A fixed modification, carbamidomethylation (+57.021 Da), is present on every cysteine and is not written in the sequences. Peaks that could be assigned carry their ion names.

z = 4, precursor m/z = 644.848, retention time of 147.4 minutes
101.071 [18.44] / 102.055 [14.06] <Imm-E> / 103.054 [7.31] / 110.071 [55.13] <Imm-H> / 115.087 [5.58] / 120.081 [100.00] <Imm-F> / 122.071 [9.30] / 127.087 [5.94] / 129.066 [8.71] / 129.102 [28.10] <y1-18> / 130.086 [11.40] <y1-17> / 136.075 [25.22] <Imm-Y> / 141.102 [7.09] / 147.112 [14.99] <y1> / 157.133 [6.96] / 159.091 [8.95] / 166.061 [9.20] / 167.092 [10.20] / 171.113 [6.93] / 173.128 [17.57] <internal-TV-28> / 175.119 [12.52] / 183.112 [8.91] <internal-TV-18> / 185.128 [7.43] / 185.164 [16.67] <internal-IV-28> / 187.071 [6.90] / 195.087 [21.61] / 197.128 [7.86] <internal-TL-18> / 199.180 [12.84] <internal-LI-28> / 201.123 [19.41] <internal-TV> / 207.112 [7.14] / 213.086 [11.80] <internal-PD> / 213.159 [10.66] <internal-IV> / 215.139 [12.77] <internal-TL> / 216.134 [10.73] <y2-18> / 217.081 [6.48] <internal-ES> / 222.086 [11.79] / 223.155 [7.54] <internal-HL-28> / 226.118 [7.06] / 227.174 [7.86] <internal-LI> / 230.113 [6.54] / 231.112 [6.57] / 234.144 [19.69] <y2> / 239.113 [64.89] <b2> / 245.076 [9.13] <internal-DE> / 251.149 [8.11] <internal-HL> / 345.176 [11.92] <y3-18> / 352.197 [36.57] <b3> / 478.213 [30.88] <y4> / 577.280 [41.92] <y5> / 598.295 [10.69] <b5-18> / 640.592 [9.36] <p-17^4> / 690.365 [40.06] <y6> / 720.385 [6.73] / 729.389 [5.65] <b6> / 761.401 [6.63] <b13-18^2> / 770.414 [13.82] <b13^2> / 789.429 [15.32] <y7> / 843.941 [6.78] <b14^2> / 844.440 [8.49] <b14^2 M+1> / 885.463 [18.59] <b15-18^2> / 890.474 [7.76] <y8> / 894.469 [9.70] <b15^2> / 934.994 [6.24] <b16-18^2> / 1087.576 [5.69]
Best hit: THLYTLIVRPDETFTVLVDESK (very high)
Molecular formula: C117H186N28O37
Theoretical neutral mass: 2575.3534 Da
Explained intensity: 79%
Bonds covered: 11 of 21
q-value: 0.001
Taxon: Brugia malayi
Observed mass: 2575.363 Da
Residues whose order the peaks leave open: T1-H2, Y4-L6, I7-T13, D19-E20

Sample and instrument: The biological source of the sample is Brugia malayi. Sample conditions: material: microfilariae; time: microfilariae; treatment: PNGase F deglycosylation in 18O water; extract: total tryptic peptides (no enrichment). Digestion of the proteins employed trypsin. Fragment spectra were generated by HCD and measured on Q Exactive.